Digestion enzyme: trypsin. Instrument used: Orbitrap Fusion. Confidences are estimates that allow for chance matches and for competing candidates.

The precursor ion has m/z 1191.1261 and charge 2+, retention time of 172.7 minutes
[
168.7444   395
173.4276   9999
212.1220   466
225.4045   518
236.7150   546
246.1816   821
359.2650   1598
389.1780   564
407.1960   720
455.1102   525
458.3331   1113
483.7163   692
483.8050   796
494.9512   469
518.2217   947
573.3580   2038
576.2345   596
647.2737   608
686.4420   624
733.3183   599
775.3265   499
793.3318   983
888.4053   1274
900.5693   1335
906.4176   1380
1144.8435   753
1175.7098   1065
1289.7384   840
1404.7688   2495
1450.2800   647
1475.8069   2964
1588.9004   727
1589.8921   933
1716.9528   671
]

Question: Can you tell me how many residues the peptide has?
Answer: A total of 21 residues.

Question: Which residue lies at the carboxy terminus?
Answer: Lysine, symbol K.

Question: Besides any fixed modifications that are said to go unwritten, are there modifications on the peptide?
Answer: Nope.

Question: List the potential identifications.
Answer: ASFTEEQLADNFQTLIDVIVK
Confidence: 0.90
Next best: none

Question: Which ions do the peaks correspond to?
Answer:
246.1816 → y_2
359.2650 → y_3
389.1780 → b_4-H2O
407.1960 → b_4
458.3331 → y_4
518.2217 → b_5-H2O
573.3580 → y_5
647.2737 → b_6-H2O
686.4420 → y_6
775.3265 → b_7-H2O
793.3318 → b_7
888.4053 → b_8-H2O
900.5693 → y_8
906.4176 → b_8
1175.7098 → y_10
1289.7384 → y_11
1404.7688 → y_12
1475.8069 → y_13
1588.9004 → y_14
1589.8921 → y_14 isotope
1716.9528 → y_15

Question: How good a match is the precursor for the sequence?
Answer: m/z calculated: 1191.1154. Resulting error: +9.0 ppm.

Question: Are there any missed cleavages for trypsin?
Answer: No missed sites.